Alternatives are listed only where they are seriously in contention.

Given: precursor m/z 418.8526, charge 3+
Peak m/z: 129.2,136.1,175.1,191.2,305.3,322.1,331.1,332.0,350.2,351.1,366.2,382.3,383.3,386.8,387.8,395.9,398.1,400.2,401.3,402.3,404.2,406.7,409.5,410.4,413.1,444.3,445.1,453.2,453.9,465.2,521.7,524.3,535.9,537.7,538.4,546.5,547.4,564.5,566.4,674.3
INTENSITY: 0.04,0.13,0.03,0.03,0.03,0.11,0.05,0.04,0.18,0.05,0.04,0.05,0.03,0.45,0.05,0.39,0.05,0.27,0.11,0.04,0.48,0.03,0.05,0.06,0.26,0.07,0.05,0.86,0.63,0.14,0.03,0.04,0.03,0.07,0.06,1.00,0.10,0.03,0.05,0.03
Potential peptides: {"YWDEHETFK": "confident"}
Modifications: none | Elemental formula: C59H75N13O18 | Backbone bonds with an ion: 5 of 8 | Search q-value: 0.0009 | Order not shown by the fragments: E6-K9
Peak identities: y1-H2O = 129.2, immonium Y = 136.1, a2 or y5-H2O++ = 322.1, y5++ = 331.1, b2 = 350.2, b2 M+1 = 351.1, b5++ = 366.2, y6-H2O++ = 386.8, y6++ = 395.9, precursor-H2O+++ = 413.1, y7++ = 453.2, b3 = 465.2, y4 = 524.3, y8++ = 546.5

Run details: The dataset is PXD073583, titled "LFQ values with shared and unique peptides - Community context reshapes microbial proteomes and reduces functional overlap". Experimental condition: medium: YCFA medium. The enzyme used for digestion was trypsin. Fragmentation mode: CID. Fragment masses are of low resolution, good to about 0.5 m/z.